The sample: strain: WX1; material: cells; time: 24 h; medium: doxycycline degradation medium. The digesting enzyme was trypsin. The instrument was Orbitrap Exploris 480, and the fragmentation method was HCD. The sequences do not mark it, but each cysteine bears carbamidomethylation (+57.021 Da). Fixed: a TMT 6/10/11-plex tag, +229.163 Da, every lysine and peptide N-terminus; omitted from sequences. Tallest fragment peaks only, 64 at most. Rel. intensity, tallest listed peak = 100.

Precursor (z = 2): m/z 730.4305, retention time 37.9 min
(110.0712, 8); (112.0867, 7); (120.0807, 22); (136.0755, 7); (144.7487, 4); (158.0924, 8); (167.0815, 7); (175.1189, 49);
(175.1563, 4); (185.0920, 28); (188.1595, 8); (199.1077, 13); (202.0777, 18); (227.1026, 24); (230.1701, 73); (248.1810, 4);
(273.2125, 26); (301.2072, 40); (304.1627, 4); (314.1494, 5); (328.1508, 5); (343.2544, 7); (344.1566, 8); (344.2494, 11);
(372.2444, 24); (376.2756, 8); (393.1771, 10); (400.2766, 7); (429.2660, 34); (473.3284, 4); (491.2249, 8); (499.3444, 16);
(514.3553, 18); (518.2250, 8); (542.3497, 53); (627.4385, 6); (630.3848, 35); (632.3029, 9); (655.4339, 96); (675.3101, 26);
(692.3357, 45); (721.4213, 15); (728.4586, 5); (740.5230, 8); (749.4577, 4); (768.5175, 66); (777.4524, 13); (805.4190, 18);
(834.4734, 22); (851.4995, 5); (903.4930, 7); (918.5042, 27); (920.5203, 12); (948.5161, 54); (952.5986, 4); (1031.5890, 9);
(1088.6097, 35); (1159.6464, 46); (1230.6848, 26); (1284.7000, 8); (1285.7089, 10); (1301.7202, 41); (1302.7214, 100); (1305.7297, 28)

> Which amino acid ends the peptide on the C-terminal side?
Arginine (R)

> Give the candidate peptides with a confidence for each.
1. AAGILIPSFGER (confidence 0.99)

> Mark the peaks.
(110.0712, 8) n/a; (112.0867, 7) immonium R-NH3; (120.0807, 22) immonium F; (136.0755, 7) n/a; (144.7487, 4) n/a; (158.0924, 8) y1-NH3+; (167.0815, 7) PS-H2O internal; (175.1189, 49) y1+;
(175.1563, 4) n/a; (185.0920, 28) PS internal; (188.1595, 8) n/a; (199.1077, 13) n/a; (202.0777, 18) n/a; (227.1026, 24) n/a; (230.1701, 73) intact tag; (248.1810, 4) n/a;
(273.2125, 26) a1+; (301.2072, 40) b1+; (304.1627, 4) y2+; (314.1494, 5) n/a; (328.1508, 5) n/a; (343.2544, 7) n/a; (344.1566, 8) y3-NH3+; (344.2494, 11) a2+;
(372.2444, 24) b2+; (376.2756, 8) n/a; (393.1771, 10) n/a; (400.2766, 7) n/a; (429.2660, 34) b3+; (473.3284, 4) n/a; (491.2249, 8) y4-NH3+; (499.3444, 16) n/a;
(514.3553, 18) a4+; (518.2250, 8) PSFGE internal; (542.3497, 53) b4+; (627.4385, 6) a5+; (630.3848, 35) n/a; (632.3029, 9) n/a; (655.4339, 96) b5+; (675.3101, 26) y6-NH3+;
(692.3357, 45) y6+; (721.4213, 15) precursor-H2O++; (728.4586, 5) n/a; (740.5230, 8) a6+; (749.4577, 4) n/a; (768.5175, 66) b6+; (777.4524, 13) n/a; (805.4190, 18) y7+;
(834.4734, 22) n/a; (851.4995, 5) n/a; (903.4930, 7) n/a; (918.5042, 27) y8+; (920.5203, 12) n/a; (948.5161, 54) n/a; (952.5986, 4) b8+; (1031.5890, 9) y9+;
(1088.6097, 35) y10+; (1159.6464, 46) y11+; (1230.6848, 26) n/a; (1284.7000, 8) n/a; (1285.7089, 10) n/a; (1301.7202, 41) n/a; (1302.7214, 100) n/a; (1305.7297, 28) n/a

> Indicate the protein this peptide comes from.
LPS-assembly protein LptD (EG352_16995, A0AAD0YXZ2, Chryseobacterium indologenes), residues 238 to 249 (shared; other genes: 2).